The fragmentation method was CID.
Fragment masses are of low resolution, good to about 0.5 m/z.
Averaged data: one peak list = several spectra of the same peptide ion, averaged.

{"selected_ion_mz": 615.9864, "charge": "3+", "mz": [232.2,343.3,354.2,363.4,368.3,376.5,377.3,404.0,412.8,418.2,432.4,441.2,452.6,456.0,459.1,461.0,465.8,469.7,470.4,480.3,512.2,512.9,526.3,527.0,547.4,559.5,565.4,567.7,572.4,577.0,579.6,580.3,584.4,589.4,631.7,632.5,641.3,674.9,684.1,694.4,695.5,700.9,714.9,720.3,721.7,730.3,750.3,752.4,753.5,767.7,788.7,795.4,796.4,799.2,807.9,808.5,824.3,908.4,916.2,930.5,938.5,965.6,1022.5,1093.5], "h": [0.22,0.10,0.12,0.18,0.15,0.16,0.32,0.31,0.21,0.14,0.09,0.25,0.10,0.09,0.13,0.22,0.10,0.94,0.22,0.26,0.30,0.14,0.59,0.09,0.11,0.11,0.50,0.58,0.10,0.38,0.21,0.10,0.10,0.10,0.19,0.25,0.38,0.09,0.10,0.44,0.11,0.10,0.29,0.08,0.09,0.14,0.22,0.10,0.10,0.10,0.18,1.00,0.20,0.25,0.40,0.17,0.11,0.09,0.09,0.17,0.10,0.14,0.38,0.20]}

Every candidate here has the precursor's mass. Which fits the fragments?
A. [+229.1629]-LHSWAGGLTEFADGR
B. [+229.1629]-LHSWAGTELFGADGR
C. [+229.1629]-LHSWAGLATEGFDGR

Option A. Matched b and y ions: 29 for A, 22 for B and 18 for C.

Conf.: near certain, 99%
Peak annotations: 232.2: y2, 343.3: b1, 377.3: b4++, 412.8: b5++, 418.2: y4, 461.0: b7-H2O++, 469.7: b7++, 480.3: b2, 512.2: y10++, 526.3: b8++, 547.4: y11++ or y5-H2O, 565.4: y5, 577.0: b9++, 641.3: b10++, 684.1: y13++, 694.4: y6, 695.5: y6 M+1, 714.9: b11++, 750.3: b12++, 752.4: y14++, 753.5: b4, 795.4: y7, 796.4: y7 M+1, 807.9: b13++, 908.4: y8, 938.5: b7, 965.6: y9, 1022.5: y10, 1093.5: y11